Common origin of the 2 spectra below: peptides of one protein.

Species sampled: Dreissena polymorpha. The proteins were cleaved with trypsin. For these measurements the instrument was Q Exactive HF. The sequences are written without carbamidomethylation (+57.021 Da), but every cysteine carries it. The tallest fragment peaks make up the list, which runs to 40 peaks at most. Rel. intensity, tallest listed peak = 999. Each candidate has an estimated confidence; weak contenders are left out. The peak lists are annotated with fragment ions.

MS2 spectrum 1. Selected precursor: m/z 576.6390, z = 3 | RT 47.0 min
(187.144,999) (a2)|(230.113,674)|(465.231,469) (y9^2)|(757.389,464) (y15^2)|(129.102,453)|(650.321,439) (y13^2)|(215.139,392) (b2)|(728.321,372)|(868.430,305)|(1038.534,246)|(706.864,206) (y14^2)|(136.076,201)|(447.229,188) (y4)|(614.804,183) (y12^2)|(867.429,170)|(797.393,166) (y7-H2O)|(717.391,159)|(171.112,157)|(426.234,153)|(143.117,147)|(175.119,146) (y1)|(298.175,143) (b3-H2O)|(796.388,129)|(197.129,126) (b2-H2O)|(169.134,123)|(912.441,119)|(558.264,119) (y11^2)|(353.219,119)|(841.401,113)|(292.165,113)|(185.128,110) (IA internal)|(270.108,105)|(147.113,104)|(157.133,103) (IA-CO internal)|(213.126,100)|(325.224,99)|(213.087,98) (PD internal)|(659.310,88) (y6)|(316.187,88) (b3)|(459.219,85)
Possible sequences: {"TLTIALADGGRPDNTGR": "99%"}

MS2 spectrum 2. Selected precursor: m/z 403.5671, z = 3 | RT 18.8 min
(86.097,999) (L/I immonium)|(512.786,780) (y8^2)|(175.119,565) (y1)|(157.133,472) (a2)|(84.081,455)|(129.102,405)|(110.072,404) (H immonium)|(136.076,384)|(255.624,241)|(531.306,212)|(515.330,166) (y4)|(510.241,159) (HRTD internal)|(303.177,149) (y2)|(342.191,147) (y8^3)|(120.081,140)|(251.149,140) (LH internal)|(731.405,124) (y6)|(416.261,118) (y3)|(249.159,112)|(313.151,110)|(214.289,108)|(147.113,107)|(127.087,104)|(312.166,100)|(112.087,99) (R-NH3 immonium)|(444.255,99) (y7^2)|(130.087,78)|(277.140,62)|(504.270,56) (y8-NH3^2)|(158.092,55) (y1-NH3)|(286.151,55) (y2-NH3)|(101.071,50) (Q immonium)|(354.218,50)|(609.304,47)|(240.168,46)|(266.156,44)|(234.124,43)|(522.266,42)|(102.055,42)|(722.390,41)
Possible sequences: {"ALHRTDVLQR": "99%"}

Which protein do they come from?
Alanine--tRNA ligase (DPMN_169393, A0A9D4DV47).

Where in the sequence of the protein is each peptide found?
TLTIALADGGRPDNTGR (144-160), ALHRTDVLQR (600-609).

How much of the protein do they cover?
27 of 805 residues (3%).